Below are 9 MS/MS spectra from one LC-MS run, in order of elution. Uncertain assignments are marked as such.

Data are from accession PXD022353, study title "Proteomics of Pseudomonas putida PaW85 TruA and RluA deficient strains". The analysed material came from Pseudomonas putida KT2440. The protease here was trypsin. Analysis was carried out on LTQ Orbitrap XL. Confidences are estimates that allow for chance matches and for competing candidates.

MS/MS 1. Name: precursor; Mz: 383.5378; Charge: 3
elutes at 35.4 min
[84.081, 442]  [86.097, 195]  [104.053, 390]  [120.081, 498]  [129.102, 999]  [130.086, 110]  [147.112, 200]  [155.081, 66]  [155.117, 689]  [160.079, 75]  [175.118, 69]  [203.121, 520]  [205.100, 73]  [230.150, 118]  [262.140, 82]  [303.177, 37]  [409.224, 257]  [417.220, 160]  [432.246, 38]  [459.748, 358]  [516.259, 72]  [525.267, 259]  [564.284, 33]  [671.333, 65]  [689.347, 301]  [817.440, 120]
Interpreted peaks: 147.112 = y1, 262.140 = y2, 432.246 = y4, 689.347 = y6, 817.440 = y7, 409.224 = y7^2+, 459.748 = y8^2+, 525.267 = y9^2+, 129.102 = y1-H2O, 130.086 = y1-NH3, 671.333 = y6-H2O, 516.259 = y9-H2O^2+, 203.121 = a2, 230.150 = TK internal, 84.081 = Imm-K-NH3, 86.097 = Imm-L/I, 104.053 = Imm-M
Ranking:
  VMTKEQGLDK (prob. 99%)
Mass error: +0.7 ppm; Bonds covered: 7 of 9

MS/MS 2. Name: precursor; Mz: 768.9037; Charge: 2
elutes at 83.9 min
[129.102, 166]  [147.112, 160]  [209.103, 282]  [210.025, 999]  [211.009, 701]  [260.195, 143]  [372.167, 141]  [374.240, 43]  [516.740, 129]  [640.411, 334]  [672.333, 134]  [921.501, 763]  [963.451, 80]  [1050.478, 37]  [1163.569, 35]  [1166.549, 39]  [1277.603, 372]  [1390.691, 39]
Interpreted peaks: 147.112 = y1, 260.195 = y2, 374.240 = y3, 1166.549 = y10, 672.333 = b6, 963.451 = b8, 1050.478 = b9, 1163.569 = b10, 1277.603 = b11, 1390.691 = b12, 129.102 = y1-H2O, 516.740 = b9-H2O^2+
Ranking:
  ITRGEDYQSLNIK (prob. 50%)
  ITRGEDYQSLNLK (prob. 50%)
The I/L forms fit the peaks equally well.

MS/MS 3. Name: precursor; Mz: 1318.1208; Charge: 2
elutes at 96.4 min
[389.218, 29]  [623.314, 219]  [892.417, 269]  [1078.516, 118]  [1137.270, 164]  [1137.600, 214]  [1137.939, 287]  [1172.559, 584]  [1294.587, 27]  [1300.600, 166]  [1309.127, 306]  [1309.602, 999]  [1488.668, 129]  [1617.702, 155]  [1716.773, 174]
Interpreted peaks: 389.218 = y3, 623.314 = y5, 892.417 = y8, 1078.516 = y10, 1294.587 = y12, 1488.668 = y14, 1617.702 = y15, 1716.773 = y16, 1172.559 = y22^2+, 1309.127 = parent-H2O^2+, 1309.602 = parent-NH3^2+
Ranking:
  QYPQTTTVVEGHTDSVGPDAYNQK (prob. 90%)
Mass error: +2.8 ppm; Bonds covered: 9 of 23

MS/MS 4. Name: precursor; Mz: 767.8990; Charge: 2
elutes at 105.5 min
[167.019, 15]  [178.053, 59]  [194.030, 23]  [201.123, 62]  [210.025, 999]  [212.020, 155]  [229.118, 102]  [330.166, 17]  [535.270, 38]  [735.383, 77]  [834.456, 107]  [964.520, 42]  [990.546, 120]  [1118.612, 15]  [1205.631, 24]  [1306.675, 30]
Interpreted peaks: 535.270 = y5, 735.383 = y7, 834.456 = y8, 990.546 = y10, 1118.612 = y11, 1205.631 = y12, 1306.675 = y13, 229.118 = b2, 330.166 = b3, 201.123 = a2
Ranking:
  VETSQGVVSLSSDVK (prob. 99%)
Mass error: -3.4 ppm; Bonds covered: 7 of 14

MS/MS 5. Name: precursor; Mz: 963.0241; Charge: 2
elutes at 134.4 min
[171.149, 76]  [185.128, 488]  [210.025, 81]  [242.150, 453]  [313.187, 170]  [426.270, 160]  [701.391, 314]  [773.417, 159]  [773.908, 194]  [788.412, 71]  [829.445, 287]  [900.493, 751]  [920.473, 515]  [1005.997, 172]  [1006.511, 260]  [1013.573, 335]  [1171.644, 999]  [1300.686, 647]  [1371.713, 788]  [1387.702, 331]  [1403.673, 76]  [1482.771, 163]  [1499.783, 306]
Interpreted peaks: 701.391 = y6, 829.445 = y7, 900.493 = y8, 1013.573 = y9, 1171.644 = y11, 1300.686 = y12, 1371.713 = y13, 1499.783 = y14, 185.128 = b2, 426.270 = b4, 1482.771 = y14-NH3, 242.150 = LQ internal, 313.187 = ALQ internal
Ranking:
  IALQQAEGTLAQNQAQLK (prob. 99%)
Mass error: -2.2 ppm; Bonds covered: 9 of 17

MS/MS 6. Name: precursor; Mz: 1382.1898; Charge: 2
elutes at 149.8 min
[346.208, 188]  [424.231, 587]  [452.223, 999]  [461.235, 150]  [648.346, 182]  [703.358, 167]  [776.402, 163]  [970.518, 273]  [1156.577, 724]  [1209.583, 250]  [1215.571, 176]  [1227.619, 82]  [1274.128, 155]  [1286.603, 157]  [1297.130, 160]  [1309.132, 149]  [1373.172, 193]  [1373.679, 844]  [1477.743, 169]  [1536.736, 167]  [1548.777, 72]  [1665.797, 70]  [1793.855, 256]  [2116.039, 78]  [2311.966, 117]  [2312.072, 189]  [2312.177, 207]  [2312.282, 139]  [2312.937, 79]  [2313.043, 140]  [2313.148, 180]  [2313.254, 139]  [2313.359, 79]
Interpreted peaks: 346.208 = y3, 461.235 = y4, 703.358 = y6, 970.518 = y9, 1227.619 = y11, 1477.743 = y13, 1548.777 = y14, 2116.039 = y19, 2312.177 = y21, 1156.577 = y21^2+, 1297.130 = y24^2+, 452.223 = b5, 648.346 = b7, 776.402 = b9, 1215.571 = b12, 1286.603 = b13, 1536.736 = b15, 1665.797 = b16, 1793.855 = b17, 1209.583 = b23^2+, 1309.132 = b25^2+, 424.231 = a5, 1373.172 = parent-H2O^2+, 1373.679 = parent-NH3^2+
Ranking:
  AVSGHPVGAYFEAHIEQGPILEDQAK (prob. 99%)
Mass error: -0.5 ppm; Bonds covered: 13 of 25

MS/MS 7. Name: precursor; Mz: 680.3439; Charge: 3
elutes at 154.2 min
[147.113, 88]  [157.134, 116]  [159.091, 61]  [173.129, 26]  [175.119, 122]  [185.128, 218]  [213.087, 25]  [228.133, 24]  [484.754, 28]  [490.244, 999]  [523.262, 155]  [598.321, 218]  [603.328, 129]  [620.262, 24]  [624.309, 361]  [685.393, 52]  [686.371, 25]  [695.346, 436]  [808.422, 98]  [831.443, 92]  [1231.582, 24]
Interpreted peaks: 175.119 = y1, 523.262 = y4, 624.309 = y5, 695.346 = y6, 185.128 = b2, 157.134 = a2, 228.133 = VQ internal
Ranking:
  LAVQNKDEFGELATSFNR (prob. 90%)
Mass error: -1.0 ppm; Bonds covered: 5 of 17

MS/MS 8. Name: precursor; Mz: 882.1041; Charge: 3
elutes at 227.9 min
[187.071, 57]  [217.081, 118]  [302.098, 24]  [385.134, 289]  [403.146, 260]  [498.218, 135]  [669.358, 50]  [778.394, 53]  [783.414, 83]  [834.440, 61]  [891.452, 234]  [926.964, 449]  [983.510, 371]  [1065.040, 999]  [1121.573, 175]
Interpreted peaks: 669.358 = y11^2+, 783.414 = y13^2+, 891.452 = y15^2+, 926.964 = y16^2+, 983.510 = y17^2+, 1065.040 = y18^2+, 1121.573 = y19^2+, 187.071 = b2, 302.098 = b3, 403.146 = b4, 385.134 = b4-H2O, 498.218 = b5-H2O, 217.081 = DT internal
Ranking:
  DADTIYLATDLDREGEAIAWHLR (prob. 90%)
Mass error: -0.9 ppm; Bonds covered: 9 of 22

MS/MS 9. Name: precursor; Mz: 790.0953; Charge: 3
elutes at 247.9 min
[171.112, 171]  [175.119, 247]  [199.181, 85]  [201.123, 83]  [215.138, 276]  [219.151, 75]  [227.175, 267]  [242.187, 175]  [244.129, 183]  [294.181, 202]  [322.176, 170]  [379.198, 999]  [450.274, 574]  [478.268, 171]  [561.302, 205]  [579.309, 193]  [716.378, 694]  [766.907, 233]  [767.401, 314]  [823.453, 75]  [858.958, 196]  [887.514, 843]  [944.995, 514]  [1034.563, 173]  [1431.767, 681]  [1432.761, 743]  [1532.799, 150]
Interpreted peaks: 1034.563 = y9, 1431.767 = y12, 716.378 = y12^2+, 1532.799 = y13, 766.907 = y13^2+, 823.453 = y14^2+, 858.958 = y15^2+, 322.176 = b3-H2O, 379.198 = b4-H2O, 478.268 = b5-H2O, 171.112 = IG internal, 215.138 = IT internal, 767.401 = y13^2+ M+1, 1432.761 = y12 M+1
Ranking:
  EPIGVVGAITPWNYPLALGSWK (prob. 60%)